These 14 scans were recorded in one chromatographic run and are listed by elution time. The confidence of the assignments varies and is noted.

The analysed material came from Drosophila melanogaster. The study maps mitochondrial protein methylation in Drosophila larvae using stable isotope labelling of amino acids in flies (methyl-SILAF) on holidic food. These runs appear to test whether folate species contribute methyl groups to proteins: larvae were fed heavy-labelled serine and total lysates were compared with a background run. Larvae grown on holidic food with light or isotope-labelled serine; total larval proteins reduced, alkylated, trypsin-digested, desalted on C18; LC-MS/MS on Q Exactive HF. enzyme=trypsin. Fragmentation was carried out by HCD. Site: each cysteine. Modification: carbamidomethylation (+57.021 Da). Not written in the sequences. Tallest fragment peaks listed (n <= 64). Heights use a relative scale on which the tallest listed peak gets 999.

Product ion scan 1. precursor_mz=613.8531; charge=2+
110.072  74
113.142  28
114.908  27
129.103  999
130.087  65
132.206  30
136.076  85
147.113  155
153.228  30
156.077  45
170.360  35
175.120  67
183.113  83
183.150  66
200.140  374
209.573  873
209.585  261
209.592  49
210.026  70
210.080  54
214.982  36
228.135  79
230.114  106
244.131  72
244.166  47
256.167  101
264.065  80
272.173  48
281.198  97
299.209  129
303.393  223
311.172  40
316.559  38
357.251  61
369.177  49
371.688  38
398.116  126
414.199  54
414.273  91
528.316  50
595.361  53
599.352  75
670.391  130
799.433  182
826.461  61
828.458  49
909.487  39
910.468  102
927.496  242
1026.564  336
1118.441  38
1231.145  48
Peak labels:
147.113: y1 +K
357.251: y3 +PL
414.273: y4 +G
528.316: y5 +N
599.352: y6 +A
670.391: y7 +A
799.433: y8 +E
927.496: y9 +Q
1026.564: y10 +V
200.140: b2 +AK
299.209: b3 +V
129.103: y1-H2O
130.087: y1-NH3
909.487: y9-H2O
910.468: y9-NH3
183.113: b2-NH3
281.198: b3-H2O
Call: AKVQEAANGPLK via the M+1 peak (very high, 99%)
PTMs: none
Chemical formula: C53H92N16O17
Calculated monoisotopic mass: 1224.6826 Da
Intensity explained: 50%
Bonds covered: 9 of 11
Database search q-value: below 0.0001
Measured neutral mass: 1225.692 Da (M+1 peak)

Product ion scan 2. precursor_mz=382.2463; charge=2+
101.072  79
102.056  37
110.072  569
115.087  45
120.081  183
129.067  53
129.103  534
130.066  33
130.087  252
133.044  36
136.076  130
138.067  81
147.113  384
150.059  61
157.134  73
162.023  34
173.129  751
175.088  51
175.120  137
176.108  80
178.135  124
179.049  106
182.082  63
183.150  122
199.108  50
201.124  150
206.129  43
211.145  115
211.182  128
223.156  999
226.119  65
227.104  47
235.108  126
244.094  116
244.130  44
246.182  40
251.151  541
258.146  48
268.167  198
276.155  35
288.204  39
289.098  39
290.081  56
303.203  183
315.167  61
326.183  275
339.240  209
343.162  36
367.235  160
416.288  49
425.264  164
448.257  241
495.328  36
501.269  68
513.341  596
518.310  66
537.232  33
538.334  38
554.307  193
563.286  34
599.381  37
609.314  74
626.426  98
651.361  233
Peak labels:
147.113: y1 +K
246.182: y2 +V
303.203: y3 +G
416.288: y4 +I
513.341: y5 +P
626.426: y6 +I
251.151: b2 +HI
518.310: b5 +PIG
129.103: y1-H2O
130.087: y1-NH3
223.156: a2
268.167: internal-PIG
367.235: internal-PIGV
110.072: Imm-H
Call: HIPIGVK (very high, 99%)
PTMs: none
Chemical formula: C36H62N10O8
Calculated monoisotopic mass: 762.4752 Da
Intensity explained: 48%
Bonds covered: 6 of 6
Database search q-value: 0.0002
Measured neutral mass: 762.478 Da

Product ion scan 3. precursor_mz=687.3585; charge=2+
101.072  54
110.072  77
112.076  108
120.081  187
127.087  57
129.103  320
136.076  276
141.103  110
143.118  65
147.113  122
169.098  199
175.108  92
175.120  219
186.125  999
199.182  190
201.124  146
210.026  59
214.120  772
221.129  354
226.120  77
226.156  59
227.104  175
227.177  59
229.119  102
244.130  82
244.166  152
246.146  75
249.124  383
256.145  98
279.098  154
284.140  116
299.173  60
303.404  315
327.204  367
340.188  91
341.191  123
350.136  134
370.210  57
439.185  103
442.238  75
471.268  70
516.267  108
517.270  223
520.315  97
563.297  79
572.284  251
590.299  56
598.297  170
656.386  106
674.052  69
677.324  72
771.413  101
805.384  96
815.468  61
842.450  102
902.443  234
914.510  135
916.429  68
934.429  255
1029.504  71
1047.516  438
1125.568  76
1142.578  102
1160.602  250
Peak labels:
147.113: y1 +K
244.166: y2 +P
590.299: y5 +W[+15.9949]GS
677.324: y6 +S
805.384: y7 +Q
934.429: y8 +E
1047.516: y9 +I
1160.602: y10 +I
214.120: b2 +NV
327.204: b3 +I
129.103: y1-H2O
226.156: y2-H2O
370.210: y4-H2O
572.284: y5-H2O
1029.504: y9-H2O
1142.578: y10-H2O
186.125: a2
101.072: Imm-Q
Call: NVIIEQSW[+15.9949]GSPK (moderate, 75%)
Measured neutral mass: 1372.702 Da

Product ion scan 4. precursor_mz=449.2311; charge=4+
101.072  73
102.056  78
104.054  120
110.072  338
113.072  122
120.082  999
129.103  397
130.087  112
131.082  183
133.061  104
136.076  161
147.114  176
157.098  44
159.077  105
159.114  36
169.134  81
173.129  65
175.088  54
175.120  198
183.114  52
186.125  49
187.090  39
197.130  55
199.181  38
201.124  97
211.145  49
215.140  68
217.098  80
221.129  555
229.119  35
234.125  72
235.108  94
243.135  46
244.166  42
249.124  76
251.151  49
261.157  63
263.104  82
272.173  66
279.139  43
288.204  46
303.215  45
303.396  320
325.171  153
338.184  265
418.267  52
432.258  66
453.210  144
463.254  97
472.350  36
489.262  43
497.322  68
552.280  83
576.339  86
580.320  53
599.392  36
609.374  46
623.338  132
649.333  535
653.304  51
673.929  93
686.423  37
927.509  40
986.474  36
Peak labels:
147.114: y1 +K
261.157: y2 +N
131.082: y2++
463.254: y4 +TT
576.339: y5 +I
159.077: b2 +GT
129.103: y1-H2O
130.087: y1-NH3
110.072: Imm-H
120.082: Imm-F
Call: GTFDNGFKGGVHITTNK via the M+1 peak (low, 50%) / GTFDN[+0.9840]GFKGGVHITTNK (very low, 15%)
Measured neutral mass: 1792.895 Da (M+1 peak)

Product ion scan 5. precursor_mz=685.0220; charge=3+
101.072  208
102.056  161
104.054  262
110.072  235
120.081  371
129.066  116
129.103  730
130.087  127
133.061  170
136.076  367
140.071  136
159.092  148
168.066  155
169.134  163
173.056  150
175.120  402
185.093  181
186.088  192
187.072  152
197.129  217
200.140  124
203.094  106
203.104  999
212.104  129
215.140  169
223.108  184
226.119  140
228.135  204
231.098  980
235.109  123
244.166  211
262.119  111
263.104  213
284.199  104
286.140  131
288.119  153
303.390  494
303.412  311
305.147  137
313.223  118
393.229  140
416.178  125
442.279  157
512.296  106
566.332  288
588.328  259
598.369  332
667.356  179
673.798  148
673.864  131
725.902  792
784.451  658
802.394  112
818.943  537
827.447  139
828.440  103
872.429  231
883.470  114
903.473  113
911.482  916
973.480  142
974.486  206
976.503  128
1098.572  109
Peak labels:
175.120: y1 +R
588.328: y4 +IHY
784.451: y6 +PV
1098.572: y10
725.902: y13++ +PVR
818.943: y14++ +W
911.482: y16++ +GQ
231.098: b2 +TE
288.119: b3 +G
416.178: b4 +Q
203.104: a2
129.066: internal-GA
169.134: internal-PV-CO
186.088: internal-GQ
187.072: internal-EG
197.129: internal-PV
101.072: Imm-Q
102.056: Imm-E
110.072: Imm-H
136.076: Imm-Y
159.092: Imm-W
Call: TEGQWPVRGGAEPVIHYR via the M+1 peak (high, 90%)
PTMs: none
Chemical formula: C92H138N28O26
Calculated monoisotopic mass: 2051.0337 Da
Intensity explained: 49%
Bonds covered: 8 of 17
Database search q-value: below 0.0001
Measured neutral mass: 2052.044 Da (M+1 peak)

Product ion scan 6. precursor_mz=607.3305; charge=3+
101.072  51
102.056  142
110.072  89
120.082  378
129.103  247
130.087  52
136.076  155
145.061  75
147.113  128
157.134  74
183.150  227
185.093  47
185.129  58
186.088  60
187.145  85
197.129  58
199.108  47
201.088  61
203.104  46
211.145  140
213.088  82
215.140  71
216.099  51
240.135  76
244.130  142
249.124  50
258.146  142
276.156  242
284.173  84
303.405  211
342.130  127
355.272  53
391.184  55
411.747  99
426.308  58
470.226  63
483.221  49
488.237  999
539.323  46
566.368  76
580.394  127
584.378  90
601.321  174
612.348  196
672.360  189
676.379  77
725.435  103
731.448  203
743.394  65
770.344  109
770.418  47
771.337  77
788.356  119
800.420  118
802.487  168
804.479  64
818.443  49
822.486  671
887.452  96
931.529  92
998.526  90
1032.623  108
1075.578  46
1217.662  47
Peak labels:
147.113: y1 +K
276.156: y2 +E
391.184: y3 +D
488.237: y4 +P
601.321: y5 +I
672.360: y6 +A
743.394: y7 +A
800.420: y8 +G
887.452: y9 +S
355.272: b3 +KLI
426.308: b4 +A
584.378: b6 +GT
731.448: b7 +F
802.487: b8 +A
931.529: b9 +E
1075.578: b11 +SG
1217.662: b13 +AA
129.103: y1-H2O
130.087: y1-NH3
258.146: y2-H2O
470.226: y4-H2O
566.368: b6-H2O
145.061: internal-SG
157.134: internal-IA-CO
183.150: internal-IP-CO
185.093: internal-PD-CO
185.129: internal-IA
201.088: internal-AE
211.145: internal-IP
213.088: internal-PD
216.099: internal-SGA
249.124: internal-TF
342.130: internal-PDE
102.056: Imm-E
120.082: Imm-F
Call: KLIAGTFAESGAAIPDEK via the M+2 peak (very high, 99%)
PTMs: none
Chemical formula: C81H132N20O27
Calculated monoisotopic mass: 1816.9571 Da
Intensity explained: 60%
Bonds covered: 14 of 17
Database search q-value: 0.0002
Measured neutral mass: 1818.970 Da (M+2 peak)

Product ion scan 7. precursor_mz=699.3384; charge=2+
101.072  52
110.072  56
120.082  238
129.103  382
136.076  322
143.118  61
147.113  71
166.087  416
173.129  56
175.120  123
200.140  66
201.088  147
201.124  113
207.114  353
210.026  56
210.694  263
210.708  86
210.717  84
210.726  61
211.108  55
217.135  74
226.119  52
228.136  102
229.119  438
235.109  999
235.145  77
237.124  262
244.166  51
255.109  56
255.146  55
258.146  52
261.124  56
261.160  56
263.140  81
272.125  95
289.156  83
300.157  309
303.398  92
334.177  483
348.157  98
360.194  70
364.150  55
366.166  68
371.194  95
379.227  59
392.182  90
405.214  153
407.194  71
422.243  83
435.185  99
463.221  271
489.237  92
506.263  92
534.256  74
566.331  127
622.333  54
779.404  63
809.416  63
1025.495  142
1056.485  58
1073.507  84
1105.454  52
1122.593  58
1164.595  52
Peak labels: nothing assigned
Call: unknown
Measured neutral mass: 1396.662 Da

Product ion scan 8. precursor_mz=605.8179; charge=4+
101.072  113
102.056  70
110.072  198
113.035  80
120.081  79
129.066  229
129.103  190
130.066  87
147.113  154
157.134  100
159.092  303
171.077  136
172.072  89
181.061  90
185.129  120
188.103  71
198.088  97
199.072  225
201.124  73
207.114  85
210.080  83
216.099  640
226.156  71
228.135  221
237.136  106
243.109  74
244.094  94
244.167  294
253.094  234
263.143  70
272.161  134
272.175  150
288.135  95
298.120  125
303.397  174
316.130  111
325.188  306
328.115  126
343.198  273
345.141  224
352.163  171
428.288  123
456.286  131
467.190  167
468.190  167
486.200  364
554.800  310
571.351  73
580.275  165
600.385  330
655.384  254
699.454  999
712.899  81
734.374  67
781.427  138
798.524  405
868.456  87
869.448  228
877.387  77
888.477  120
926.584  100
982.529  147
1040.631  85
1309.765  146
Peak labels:
147.113: y1 +K
244.167: y2 +P
600.385: y5 +TRV
699.454: y6 +V
798.524: y7 +V
926.584: y8 +Q
1040.631: y9 +N
1309.765: y12 +PAT
655.384: y12++
712.899: y13++ +D
781.427: y14++ +H
888.477: y16++ +DV
216.099: b2 +TN
345.141: b3 +E
129.103: y1-H2O
226.156: y2-H2O
198.088: b2-H2O
199.072: b2-NH3
328.115: b3-NH3
188.103: a2
201.124: internal-VT
228.135: internal-QV
237.136: internal-VH
243.109: internal-NQ
244.094: internal-NE
253.094: internal-HD
288.135: internal-EW-CO
298.120: internal-EW-H2O
316.130: internal-EW
352.163: internal-DVH
467.190: internal-DVHD
101.072: Imm-Q
102.056: Imm-E
110.072: Imm-H
159.092: Imm-W
Call: TNEWIDVHDPATNQVVTRVPK via the M+1 peak (very high, 99%)
PTMs: none
Chemical formula: C106H167N31O34
Calculated monoisotopic mass: 2418.2292 Da
Intensity explained: 62%
Bonds covered: 13 of 20
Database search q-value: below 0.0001
Measured neutral mass: 2419.242 Da (M+1 peak)

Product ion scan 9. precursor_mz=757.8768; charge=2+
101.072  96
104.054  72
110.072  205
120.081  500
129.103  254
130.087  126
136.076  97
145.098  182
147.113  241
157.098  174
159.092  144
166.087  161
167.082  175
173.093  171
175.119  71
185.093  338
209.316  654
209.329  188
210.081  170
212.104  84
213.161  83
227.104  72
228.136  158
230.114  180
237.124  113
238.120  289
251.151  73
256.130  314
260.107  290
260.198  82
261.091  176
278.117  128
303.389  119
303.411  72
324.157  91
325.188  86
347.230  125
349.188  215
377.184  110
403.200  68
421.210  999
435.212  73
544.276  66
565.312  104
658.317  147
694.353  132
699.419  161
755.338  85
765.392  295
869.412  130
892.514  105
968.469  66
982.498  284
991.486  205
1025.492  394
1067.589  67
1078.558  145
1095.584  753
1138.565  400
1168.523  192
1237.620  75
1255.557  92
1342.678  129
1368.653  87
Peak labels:
147.113: y1 +K
260.198: y2 +L
347.230: y3 +S
968.469: y9
1025.492: y10 +G
1138.565: y11 +I
1342.678: y13 +GF
173.093: b2 +TA
230.114: b3 +G
377.184: b4 +F
755.338: b8
1168.523: b12
1255.557: b13 +S
1368.653: b14 +L
129.103: y1-H2O
130.087: y1-NH3
212.104: b3-H2O
145.098: a2
349.188: a4
101.072: Imm-Q
120.081: Imm-F
Call: TAGFIGADQLGDSLK plus a sodium ion in place of a proton (+21.982 Da), site not determined (high, 90%)
Measured neutral mass: 1513.739 Da

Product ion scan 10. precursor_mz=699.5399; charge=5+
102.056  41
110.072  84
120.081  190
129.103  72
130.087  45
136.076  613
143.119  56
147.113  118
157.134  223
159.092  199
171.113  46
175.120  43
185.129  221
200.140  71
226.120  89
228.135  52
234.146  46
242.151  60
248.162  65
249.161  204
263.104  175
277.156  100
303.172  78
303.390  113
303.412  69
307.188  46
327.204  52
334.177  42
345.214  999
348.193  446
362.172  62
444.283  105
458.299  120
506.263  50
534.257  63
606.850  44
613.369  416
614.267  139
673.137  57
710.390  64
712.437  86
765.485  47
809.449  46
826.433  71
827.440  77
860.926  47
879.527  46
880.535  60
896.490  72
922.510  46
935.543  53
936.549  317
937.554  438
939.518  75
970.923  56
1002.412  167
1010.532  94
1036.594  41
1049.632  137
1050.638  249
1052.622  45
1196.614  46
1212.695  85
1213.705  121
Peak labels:
147.113: y1 +K
234.146: y2 +S
444.283: y4 +PI
710.390: y6 +EH
809.449: y7 +V
896.490: y8 +S
1010.532: y9 +N
1196.614: y10 +W
970.923: b18++
130.087: y1-NH3
129.103: a2
102.056: Imm-E
110.072: Imm-H
136.076: Imm-Y
159.092: Imm-W
Call: VGHHSTSDDSTAYRPAEEIEIWNSVEHPISK via the M+2 peak (high, 90%)
PTMs: none
Chemical formula: C151H227N43O53
Calculated monoisotopic mass: 3490.6389 Da
Intensity explained: 20%
Bonds covered: 9 of 30
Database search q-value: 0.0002
Measured neutral mass: 3492.663 Da (M+2 peak)

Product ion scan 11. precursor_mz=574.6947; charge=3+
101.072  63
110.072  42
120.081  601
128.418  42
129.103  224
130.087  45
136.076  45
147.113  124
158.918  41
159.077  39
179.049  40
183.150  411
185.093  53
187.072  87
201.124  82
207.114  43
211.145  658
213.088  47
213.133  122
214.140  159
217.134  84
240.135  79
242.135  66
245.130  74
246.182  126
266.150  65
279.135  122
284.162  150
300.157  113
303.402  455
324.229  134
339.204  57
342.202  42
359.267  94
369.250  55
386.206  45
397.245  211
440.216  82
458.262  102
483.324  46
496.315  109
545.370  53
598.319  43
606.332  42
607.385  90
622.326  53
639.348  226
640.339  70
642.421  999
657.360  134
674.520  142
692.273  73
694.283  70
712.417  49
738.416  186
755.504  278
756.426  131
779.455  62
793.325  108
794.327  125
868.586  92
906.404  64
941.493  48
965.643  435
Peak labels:
147.113: y1 +K
246.182: y2 +V
359.267: y3 +L
545.370: y5 +SV
642.421: y6 +P
755.504: y7 +I
868.586: y8 +L
965.643: y9 +P
483.324: y9++
386.206: b3 +QKE
657.360: b6 +ASL
756.426: b7 +V
129.103: y1-H2O
130.087: y1-NH3
369.250: y7-H2O++
240.135: b2-NH3
185.093: b3-NH3++
440.216: b4-NH3
639.348: b6-H2O
640.339: b6-NH3
738.416: b7-H2O
101.072: a1
266.150: internal-PSV-H2O
284.162: internal-PSV
324.229: internal-PLI
397.245: internal-SLVP
496.315: internal-PSVLV
607.385: internal-PLIPSV
Call: QKEASLVPLIPSVLVK via the M+1 peak (very high, 99%)
PTMs: none
Chemical formula: C80H141N19O22
Calculated monoisotopic mass: 1720.0499 Da
Intensity explained: 50%
Bonds covered: 10 of 15
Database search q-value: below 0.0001
Measured neutral mass: 1721.062 Da (M+1 peak)

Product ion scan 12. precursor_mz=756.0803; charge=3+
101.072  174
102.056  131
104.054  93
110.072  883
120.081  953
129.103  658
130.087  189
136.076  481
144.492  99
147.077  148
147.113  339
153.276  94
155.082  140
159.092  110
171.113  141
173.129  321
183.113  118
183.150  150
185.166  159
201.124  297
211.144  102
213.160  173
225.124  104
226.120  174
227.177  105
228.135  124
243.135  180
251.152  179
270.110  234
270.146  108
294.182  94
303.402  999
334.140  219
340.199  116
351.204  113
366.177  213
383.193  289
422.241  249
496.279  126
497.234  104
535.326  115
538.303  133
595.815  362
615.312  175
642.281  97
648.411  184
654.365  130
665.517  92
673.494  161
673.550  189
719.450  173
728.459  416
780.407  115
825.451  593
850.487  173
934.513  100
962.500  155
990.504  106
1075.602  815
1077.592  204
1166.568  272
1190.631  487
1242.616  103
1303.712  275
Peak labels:
147.113: y1 +K
294.182: y2 +F
351.204: y3 +G
422.241: y4 +A
535.326: y5 +L
648.411: y6 +L
719.450: y7 +A
850.487: y8 +M
1303.712: y12
201.124: b2 +LS
615.312: b6
825.451: b8 +PL
1075.602: b10 +HI
538.303: b10++
1190.631: b11 +D
595.815: b11++
129.103: y1-H2O
130.087: y1-NH3
183.113: b2-H2O
173.129: a2
183.150: internal-PL-CO
211.144: internal-PL
226.120: internal-PQ
227.177: internal-LL
251.152: internal-LH
340.199: internal-KNP
366.177: internal-HID
654.365: internal-PQMALL
101.072: Imm-Q
104.054: Imm-M
110.072: Imm-H
120.081: Imm-F
Call: LSGDKNPLHIDPQMALLAGFK via the M+1 peak (very high, 99%)
PTMs: none
Chemical formula: C102H165N27O29S
Calculated monoisotopic mass: 2264.1987 Da
Intensity explained: 60%
Bonds covered: 14 of 20
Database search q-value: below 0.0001
Measured neutral mass: 2265.219 Da (M+1 peak)

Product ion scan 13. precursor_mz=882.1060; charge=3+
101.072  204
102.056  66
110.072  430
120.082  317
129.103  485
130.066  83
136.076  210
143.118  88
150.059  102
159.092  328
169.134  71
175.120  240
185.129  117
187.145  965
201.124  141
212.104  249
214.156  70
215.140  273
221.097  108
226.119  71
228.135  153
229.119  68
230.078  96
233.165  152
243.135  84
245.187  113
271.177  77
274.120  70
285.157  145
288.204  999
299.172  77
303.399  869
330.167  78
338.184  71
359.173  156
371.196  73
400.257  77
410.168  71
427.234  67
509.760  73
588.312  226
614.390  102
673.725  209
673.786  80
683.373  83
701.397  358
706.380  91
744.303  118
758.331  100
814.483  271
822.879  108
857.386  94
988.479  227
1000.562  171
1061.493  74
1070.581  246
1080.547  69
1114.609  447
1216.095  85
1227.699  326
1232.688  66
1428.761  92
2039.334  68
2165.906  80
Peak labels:
175.120: y1 +R
288.204: y2 +I
588.312: y5 +GQD
701.397: y6 +L
814.483: y7 +L
1000.562: y8 +W
1114.609: y9 +N
1227.699: y10 +L
215.140: b2 +TI
330.167: b3 +D
822.879: b13++
271.177: y2-NH3
187.145: a2
201.124: internal-ID-CO
228.135: internal-LN
229.119: internal-ID
299.172: internal-LGQ
101.072: Imm-Q
102.056: Imm-E
110.072: Imm-H
136.076: Imm-Y
159.092: Imm-W
Call: TIDN[+0.9840]DKWENYHLNWLLGQDIR (very low, 35%) / TIDNDKWENYHLNWLLGQDIR via the M+1 peak (very low, 30%) / TIDNDKWEN[+0.9840]YHLNWLLGQDIR (very low, 25%)
Measured neutral mass: 2643.296 Da

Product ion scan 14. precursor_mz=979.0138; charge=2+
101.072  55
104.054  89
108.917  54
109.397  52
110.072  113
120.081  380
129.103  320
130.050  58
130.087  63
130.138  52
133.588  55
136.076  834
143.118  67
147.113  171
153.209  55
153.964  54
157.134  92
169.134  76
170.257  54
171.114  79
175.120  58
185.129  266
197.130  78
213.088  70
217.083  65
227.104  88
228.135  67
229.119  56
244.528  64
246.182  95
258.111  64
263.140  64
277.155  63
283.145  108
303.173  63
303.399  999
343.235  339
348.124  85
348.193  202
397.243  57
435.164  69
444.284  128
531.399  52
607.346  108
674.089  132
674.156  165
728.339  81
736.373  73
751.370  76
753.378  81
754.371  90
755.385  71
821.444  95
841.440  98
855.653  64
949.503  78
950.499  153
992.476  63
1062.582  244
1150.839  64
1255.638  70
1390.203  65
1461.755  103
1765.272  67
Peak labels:
147.113: y1 +K
246.182: y2 +V
343.235: y3 +P
444.284: y4 +T
607.346: y5 +Y
821.444: y7 +DV
949.503: y8 +Q
1062.582: y9 +I
1461.755: y13
185.129: b2 +AL
348.193: b3 +Y
129.103: y1-H2O
130.087: y1-NH3
157.134: a2
101.072: Imm-Q
120.081: Imm-F
136.076: Imm-Y
950.499: y8 iso1
Call: ALYFGDNIIQDVYTPVK via the M+1 peak (very high, 99%)
PTMs: none
Chemical formula: C92H138N20O27
Calculated monoisotopic mass: 1955.0040 Da
Intensity explained: 46%
Bonds covered: 11 of 16
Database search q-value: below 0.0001
Measured neutral mass: 1956.013 Da (M+1 peak)